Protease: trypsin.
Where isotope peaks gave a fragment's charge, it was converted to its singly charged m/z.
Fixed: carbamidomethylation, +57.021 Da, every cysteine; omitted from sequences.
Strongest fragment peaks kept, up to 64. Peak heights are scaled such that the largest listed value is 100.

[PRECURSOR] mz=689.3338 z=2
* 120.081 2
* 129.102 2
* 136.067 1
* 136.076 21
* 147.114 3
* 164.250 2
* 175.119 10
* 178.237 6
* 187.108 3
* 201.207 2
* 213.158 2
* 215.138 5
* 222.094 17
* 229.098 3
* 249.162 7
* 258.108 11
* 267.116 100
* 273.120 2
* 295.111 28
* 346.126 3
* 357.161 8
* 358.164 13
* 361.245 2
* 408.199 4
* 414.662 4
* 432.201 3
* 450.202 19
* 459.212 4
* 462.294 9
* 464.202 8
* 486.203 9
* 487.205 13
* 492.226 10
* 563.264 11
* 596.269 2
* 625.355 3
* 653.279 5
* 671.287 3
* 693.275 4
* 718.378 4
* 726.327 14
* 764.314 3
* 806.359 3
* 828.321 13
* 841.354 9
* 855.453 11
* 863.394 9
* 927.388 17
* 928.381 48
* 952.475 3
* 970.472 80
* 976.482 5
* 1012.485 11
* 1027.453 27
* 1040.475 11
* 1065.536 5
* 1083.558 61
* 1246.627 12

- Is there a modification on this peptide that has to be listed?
  Yes, this peptide has deamidation on N4.

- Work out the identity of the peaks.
  147.114 y1, 361.245 y3, 462.294 y4, 625.355 y5, 855.453 y7, 970.472 y8, 1083.558 y9, 1246.627 y10, 295.111 b2, 408.199 b3, 129.102 y1-H2O, 952.475 y8-H2O, 1065.536 y9-H2O, 267.116 a2, 215.138 internal TL, 346.126 internal N(deam)ET, 358.164 internal LN(deam)E, 459.212 internal LN(deam)ET, 136.076 imm Y

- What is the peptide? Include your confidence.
  MYLN(deam)ETYTTLK
How sure: secure

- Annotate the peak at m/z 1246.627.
  For m/z 1246.627, the assignment is y10: the last 10 residues (YLNETYTTLK), charge 1+.